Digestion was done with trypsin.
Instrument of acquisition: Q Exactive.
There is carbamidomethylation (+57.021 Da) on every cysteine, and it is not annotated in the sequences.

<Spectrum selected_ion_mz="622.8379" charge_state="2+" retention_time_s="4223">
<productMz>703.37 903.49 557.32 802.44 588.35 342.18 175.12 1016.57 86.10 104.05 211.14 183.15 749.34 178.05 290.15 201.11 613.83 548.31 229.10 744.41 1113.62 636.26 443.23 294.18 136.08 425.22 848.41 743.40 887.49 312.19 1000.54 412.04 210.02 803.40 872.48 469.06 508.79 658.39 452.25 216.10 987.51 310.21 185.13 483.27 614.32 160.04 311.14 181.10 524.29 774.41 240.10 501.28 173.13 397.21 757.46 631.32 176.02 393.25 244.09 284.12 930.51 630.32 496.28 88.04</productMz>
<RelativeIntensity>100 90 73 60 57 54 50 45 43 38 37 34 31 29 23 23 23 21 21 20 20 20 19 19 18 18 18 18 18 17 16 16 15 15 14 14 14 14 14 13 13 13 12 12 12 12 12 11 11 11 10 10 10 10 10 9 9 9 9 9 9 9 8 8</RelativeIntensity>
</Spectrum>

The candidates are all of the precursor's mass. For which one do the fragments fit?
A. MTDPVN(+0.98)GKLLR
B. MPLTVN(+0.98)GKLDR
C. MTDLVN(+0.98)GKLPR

Result: B, MPLTVN(+0.98)GKLDR. Series b and y, matched ions: 3 for A, 14 for B and 3 for C.

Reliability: 99%
What each peak is: immonium L/I (86.10); immonium D (88.04); immonium M (104.05); y1 (175.12); internal-PL-28 (183.15); a2 (201.11); internal-PL (211.14); b2 (229.10); y2 (290.15); internal-PLT-18 (294.18); internal-PLT (312.19); b3 (342.18); b4-18 (425.22); b4 (443.23); y8^2+ (452.25); y9^2+ (508.79); b5-18 (524.29); y10-18^2+ (548.31); y10^2+ (557.32); y5 (588.35); parent-18^2+ (613.83); y6 (703.37); y7 (802.44); y8 (903.49); y9 (1016.57); y10 (1113.62)